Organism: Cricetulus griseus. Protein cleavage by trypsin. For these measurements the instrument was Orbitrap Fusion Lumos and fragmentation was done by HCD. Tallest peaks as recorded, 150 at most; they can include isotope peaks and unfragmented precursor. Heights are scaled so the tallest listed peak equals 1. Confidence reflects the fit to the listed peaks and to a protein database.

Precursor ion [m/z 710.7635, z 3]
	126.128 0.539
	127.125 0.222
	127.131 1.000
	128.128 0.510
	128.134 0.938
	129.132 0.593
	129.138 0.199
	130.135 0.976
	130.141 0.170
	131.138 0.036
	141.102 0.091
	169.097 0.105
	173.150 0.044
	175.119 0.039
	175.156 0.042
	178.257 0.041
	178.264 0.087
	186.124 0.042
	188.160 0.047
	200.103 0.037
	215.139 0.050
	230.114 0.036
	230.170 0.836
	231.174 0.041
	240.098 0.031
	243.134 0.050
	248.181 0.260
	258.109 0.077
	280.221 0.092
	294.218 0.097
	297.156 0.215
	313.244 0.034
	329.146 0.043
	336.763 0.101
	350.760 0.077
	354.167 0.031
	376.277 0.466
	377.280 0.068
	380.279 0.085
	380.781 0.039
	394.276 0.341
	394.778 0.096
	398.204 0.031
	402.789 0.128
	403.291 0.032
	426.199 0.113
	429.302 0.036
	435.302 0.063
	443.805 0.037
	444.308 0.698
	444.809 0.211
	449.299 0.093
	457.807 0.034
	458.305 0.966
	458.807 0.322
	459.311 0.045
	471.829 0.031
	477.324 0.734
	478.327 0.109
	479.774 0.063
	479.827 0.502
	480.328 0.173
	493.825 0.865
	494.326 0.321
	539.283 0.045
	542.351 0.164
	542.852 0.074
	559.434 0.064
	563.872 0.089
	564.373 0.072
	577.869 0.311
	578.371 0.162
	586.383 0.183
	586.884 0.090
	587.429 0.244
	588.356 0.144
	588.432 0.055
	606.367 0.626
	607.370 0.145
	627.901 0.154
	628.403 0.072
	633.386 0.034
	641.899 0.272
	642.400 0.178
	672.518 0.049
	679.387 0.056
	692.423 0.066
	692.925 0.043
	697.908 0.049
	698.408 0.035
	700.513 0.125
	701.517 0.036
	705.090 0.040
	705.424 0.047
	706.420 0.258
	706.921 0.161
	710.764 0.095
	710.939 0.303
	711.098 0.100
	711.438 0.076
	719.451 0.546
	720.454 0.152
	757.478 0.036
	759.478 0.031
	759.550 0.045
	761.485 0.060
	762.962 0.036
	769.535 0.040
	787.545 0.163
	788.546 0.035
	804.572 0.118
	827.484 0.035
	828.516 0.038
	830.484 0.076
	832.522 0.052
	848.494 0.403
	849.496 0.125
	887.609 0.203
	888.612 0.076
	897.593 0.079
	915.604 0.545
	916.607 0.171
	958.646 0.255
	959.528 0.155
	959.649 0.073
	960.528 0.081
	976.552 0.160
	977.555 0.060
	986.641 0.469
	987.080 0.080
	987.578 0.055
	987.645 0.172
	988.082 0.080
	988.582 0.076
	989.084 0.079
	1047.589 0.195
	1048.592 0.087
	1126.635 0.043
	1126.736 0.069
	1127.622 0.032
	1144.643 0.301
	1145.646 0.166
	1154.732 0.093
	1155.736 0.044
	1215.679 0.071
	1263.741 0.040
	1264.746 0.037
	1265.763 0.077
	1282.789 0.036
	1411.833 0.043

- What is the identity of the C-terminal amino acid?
  Residue: lysine (K).

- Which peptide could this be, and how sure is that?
  [+229.1629]-K[+229.1629]LSQAPAQELETK[+229.1629] (99%)

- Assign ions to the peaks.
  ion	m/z
reporter ion	126.128
reporter ion	127.125
reporter ion	127.131
reporter ion	128.128
reporter ion	128.134
reporter ion	129.132
reporter ion	129.138
reporter ion	130.135
reporter ion	130.141
reporter ion	131.138
int. AP-CO	141.102
int. AP	169.097
int. QA	200.103
int. EL-CO	215.139
int. QE-CO	230.114
whole tag	230.170
whole tag isotope	231.174
int. QE-H2O	240.098
int. EL	243.134
int. QE	258.109
b1++	294.218
int. QAP	297.156
int. AQE	329.146
b2++	350.760
y1+	376.277
y1+ isotope	377.280
b3++	394.276
b3++ isotope	394.778
int. PAQE	426.199
b4-H2O++	449.299
b4++	458.305
b4++ isotope	458.807
y2-H2O+	459.311
y2+	477.324
y2+ isotope	478.327
y6-H2O++	479.774
b5++	493.825
b5++ isotope	494.326
int. PAQEL	539.283
b6++	542.351
b6++ isotope	542.852
a1+	559.434
b7++	577.869
b7++ isotope	578.371
b1+	587.429
y3-H2O+	588.356
b1+ isotope	588.432
y3+	606.367
y3+ isotope	607.370
b8-NH3++	633.386
b8++	641.899
b8++ isotope	642.400
a2+	672.518
b9-NH3++	697.908
b9-NH3++ isotope	698.408
b2+	700.513
b2+ isotope	701.517
prec-NH3+++	705.090
prec-NH3+++ isotope	705.424
b9++	706.420
b9++ isotope	706.921
prec+++	710.764
prec+++ isotope	711.098
prec+++ 2nd isotope	711.438
y4+	719.451
y4+ isotope	720.454
a3+	759.550
b10++	762.962
b3-H2O+	769.535
b3+	787.545
b3+ isotope	788.546
b11++	827.484
y5-H2O+	830.484
y5+	848.494
y5+ isotope	849.496
a4+	887.609
a4+ isotope	888.612
b4-H2O+	897.593
b4+	915.604
b4+ isotope	916.607
a5+	958.646
y6-NH3+	959.528
a5+ isotope	959.649
y6-NH3+ isotope	960.528
y6+	976.552
y6+ isotope	977.555
b5+	986.641
b5+ isotope	987.645
y7+	1047.589
y7+ isotope	1048.592
y8-H2O+	1126.635
a7+	1126.736
y8-NH3+	1127.622
y8+	1144.643
y8+ isotope	1145.646
b7+	1154.732
b7+ isotope	1155.736
y9+	1215.679
b8-NH3+	1265.763
b8+	1282.789
b9+	1411.833